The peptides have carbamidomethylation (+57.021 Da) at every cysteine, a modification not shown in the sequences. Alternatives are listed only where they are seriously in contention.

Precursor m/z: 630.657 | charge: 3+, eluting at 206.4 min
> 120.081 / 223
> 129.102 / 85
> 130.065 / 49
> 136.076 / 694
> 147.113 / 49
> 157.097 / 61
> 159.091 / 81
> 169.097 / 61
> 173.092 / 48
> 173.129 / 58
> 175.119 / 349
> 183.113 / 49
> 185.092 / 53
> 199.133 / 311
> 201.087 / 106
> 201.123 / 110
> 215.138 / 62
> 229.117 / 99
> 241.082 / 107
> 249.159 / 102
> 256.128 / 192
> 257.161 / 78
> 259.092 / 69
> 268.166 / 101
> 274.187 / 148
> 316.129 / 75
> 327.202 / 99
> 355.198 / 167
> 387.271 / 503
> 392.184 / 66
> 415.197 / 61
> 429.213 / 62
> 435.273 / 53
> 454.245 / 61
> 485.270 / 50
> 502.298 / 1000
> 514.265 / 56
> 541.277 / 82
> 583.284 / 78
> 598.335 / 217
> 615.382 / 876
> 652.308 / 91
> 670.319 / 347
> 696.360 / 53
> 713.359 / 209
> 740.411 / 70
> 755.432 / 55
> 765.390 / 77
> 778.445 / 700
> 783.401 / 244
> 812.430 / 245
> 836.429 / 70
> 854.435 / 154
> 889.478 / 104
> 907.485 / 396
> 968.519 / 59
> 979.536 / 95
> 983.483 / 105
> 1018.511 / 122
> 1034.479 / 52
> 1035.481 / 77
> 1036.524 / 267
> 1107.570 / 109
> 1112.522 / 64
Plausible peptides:
#1 SPAVWELAEEYLDIVR (secure)
Chemical formula: C87H132N20O27
Matched intensity: 79%
Species: Homo sapiens
Precursor neutral mass: 1888.949 Da
Stretches of unproven order: S1-P2
Explained peaks:
y1: 175.12
y2: 274.19
y3: 387.27
y4: 502.30
y5: 615.38
y6: 778.45
y7: 907.49
y7^2: 454.25
y8: 1036.52
y9: 1107.57
b2: 185.09
b3: 256.13
b4: 355.20
b5: 541.28
b6: 670.32
b7: 783.40
b8: 854.44
b9: 983.48
b10: 1112.52
y2-17: 257.16
y4-17: 485.27
y7-18: 889.48
y8-18: 1018.51
b6-18: 652.31
b7-18: 765.39
b8-18: 836.43
a2: 157.10
a4: 327.20
int PA: 169.10
int AE-28: 173.09
int AE: 201.09
int LD-28: 201.12
int LD: 229.12
int EE-18: 241.08
int EE: 259.09
int PAV: 268.17
int WE: 316.13
int YLD: 392.18
int VWE: 415.20
int WEL: 429.21
int PAVWE: 583.28
imm(Y): 136.08
imm(W): 159.09

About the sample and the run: Sample: Homo sapiens. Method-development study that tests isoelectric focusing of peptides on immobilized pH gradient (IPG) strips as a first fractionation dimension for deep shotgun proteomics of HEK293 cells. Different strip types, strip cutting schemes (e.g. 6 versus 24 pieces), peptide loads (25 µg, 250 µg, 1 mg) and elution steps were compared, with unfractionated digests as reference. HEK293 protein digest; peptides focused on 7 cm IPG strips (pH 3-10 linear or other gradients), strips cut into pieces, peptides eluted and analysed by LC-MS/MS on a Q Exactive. The sample: run type: fraction series; strain: HEK293; material: cells; dose: 250 µg peptide; fraction: 02. Digest: trypsin. Which fragmentation method? HCD.